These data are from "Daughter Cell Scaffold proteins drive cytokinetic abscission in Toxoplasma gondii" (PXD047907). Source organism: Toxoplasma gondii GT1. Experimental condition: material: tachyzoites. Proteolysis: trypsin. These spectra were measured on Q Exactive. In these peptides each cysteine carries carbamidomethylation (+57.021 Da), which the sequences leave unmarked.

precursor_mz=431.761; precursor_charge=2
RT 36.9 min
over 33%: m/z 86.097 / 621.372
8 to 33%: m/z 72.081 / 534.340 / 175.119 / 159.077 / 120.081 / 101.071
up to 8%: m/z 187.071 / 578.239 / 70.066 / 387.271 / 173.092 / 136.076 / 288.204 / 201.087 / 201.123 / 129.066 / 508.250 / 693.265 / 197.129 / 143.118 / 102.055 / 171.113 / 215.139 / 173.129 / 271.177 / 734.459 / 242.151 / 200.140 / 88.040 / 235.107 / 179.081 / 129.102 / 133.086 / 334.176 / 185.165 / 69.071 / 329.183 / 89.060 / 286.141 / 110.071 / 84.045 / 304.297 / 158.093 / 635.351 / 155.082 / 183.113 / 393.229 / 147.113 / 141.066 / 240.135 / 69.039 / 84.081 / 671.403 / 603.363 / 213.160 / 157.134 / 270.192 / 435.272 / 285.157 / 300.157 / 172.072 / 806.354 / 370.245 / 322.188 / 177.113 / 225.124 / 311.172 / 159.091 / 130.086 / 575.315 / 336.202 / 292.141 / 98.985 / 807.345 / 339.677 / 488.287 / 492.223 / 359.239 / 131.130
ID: GAISFVLR
Confidence in the match: near certain, 99%
PTMs: none; Molecular formula: C40H67N11O10; Monoisotopic mass: 861.5072 Da; Share of listed intensity explained: 65%; Backbone bonds with an ion: 6 of 7; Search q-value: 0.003; Neutral mass: 861.507 Da; Stretches of unproven order: G1-A2
Peak annotations:
72.081  imm(V)
86.097  imm(L/I)
101.071  a2
120.081  imm(F)
129.066  b2
158.093  y1-NH3
173.129  IS-CO internal
175.119  y1
183.113  IS-H2O internal
185.165  VL-CO internal
201.123  IS internal
213.160  VL internal
235.107  SF internal
242.151  b3
270.192  y2-H2O
271.177  y2-NH3
288.204  y2
311.172  b4-H2O
329.183  b4
334.176  SFV internal
370.245  y3-NH3
387.271  y3
534.340  y4
575.315  b6
603.363  y5-H2O
621.372  y5
734.459  y6